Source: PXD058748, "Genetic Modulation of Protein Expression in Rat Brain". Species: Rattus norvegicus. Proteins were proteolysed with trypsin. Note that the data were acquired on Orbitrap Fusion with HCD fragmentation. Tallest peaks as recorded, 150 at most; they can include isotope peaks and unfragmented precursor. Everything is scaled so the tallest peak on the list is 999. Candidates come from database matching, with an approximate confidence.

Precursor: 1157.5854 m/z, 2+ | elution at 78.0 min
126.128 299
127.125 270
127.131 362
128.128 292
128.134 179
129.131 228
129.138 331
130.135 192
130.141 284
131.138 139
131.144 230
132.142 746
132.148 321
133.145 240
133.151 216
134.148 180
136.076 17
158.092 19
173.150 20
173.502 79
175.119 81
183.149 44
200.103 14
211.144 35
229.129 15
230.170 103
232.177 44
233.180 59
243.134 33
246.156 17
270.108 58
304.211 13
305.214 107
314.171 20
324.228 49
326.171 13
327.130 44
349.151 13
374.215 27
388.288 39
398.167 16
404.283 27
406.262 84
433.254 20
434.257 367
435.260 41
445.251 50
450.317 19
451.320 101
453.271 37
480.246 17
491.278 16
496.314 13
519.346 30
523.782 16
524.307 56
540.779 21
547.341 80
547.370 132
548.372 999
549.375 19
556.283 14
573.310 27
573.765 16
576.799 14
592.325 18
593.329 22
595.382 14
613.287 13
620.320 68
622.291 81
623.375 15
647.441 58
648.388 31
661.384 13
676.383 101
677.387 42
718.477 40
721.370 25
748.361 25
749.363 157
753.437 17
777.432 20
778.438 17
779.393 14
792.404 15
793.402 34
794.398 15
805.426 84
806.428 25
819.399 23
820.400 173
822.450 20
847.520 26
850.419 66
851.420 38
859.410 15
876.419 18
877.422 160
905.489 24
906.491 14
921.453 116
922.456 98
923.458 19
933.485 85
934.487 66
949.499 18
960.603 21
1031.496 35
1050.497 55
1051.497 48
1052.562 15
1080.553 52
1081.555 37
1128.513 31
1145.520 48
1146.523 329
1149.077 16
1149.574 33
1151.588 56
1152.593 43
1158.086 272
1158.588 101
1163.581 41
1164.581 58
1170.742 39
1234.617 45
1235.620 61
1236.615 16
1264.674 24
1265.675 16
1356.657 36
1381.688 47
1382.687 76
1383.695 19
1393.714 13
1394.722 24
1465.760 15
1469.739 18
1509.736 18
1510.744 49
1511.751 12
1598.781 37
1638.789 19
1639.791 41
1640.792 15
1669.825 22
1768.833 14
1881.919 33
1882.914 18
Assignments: 126.13 tag reporter, 127.13 tag reporter, 127.13 tag reporter, 128.13 tag reporter, 128.13 tag reporter, 129.13 tag reporter, 129.14 tag reporter, 130.14 tag reporter, 130.14 tag reporter, 131.14 tag reporter, 131.14 tag reporter, 132.14 tag reporter, 132.15 tag reporter, 133.15 tag reporter, 133.15 tag reporter, 134.15 tag reporter, 136.08 Imm-Y, 158.09 y1-NH3, 175.12 y1, 200.10 internal-AGA, 229.13 y2-NH3, 246.16 y2, 305.21 cleaved tag, 314.17 internal-ALE, 349.15 internal-GYQ, 374.22 y4, 406.26 a1, 434.26 b1, 435.26 b1 M+1, 445.25 y5, 519.35 a2, 547.34 b2, 556.28 y6-NH3, 573.31 y6, 648.39 a3, 676.38 b3, 677.39 b3 M+1, 777.43 a4, 778.44 a4 M+1, 793.40 y8, 805.43 b4, 806.43 b4 M+1, 850.42 y9, 851.42 y9 M+1, 905.49 a5, 906.49 a5 M+1, 921.45 y10, 922.46 y10 M+1, 923.46 y10 M+2, 933.49 b5, 934.49 b5 M+1, 1050.50 y11, 1051.50 y11 M+1, 1052.56 a6, 1080.55 b6, 1081.56 b6 M+1, 1149.08 precursor-NH3 2+, 1149.57 precursor-NH3 2+ M+1, 1151.59 b7, 1152.59 b7 M+1, 1163.58 y12, 1164.58 y12 M+1, 1234.62 y13, 1235.62 y13 M+1, 1236.62 y13 M+2, 1264.67 b8, 1265.68 b8 M+1, 1381.69 y14, 1382.69 y14 M+1, 1383.70 y14 M+2, 1393.71 b9, 1509.74 y15, 1638.79 y16
Ranked matches:
#1 [TMTpro]-ELEEQFALEAGGYQAGAAR: 0.99
Calculated mass: 2313.1562 Da
Bonds covered: 16 of 18
Observed mass: 2313.156 Da